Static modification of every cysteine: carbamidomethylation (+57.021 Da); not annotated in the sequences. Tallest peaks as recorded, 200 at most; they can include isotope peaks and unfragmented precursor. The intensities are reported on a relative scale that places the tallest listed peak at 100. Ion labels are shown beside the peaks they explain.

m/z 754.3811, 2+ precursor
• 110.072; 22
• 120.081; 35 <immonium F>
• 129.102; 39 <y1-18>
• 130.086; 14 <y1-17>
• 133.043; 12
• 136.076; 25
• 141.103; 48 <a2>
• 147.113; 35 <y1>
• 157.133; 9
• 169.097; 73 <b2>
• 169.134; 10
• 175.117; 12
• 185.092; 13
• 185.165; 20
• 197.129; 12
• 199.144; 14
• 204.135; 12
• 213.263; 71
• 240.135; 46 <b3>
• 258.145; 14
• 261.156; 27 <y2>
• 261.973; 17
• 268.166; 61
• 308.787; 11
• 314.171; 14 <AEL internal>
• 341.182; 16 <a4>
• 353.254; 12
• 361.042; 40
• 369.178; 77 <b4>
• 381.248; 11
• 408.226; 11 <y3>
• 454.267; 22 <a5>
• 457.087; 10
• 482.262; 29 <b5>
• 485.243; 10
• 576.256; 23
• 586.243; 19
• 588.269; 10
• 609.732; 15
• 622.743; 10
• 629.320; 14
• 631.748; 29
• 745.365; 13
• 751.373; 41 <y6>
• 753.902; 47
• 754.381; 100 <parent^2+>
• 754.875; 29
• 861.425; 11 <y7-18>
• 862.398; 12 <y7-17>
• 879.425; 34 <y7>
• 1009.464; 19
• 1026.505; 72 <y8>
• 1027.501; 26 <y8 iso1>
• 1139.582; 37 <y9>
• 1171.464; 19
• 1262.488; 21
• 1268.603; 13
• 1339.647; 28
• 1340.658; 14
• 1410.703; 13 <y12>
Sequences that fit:
#1 PAAELFQSQQFNK, 0.99
Modified residues: none; Elemental formula: C68H102N18O21; Precursor error: +0.6 ppm; Bonds covered: 10 of 12; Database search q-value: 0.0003; From protein: Uncharacterized protein ces2b (ces2b, A0A8M9PZ17); Neutral mass: 1506.748 Da; Residues whose order the peaks leave open: S8-Q10

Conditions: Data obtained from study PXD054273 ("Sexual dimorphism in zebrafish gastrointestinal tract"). This one is from Danio rerio. Recorded for this sample: material: gastrointestinal tract. Peptides were generated by digestion with trypsin. The measurements used Q Exactive HF as the mass spectrometer and HCD for fragmentation.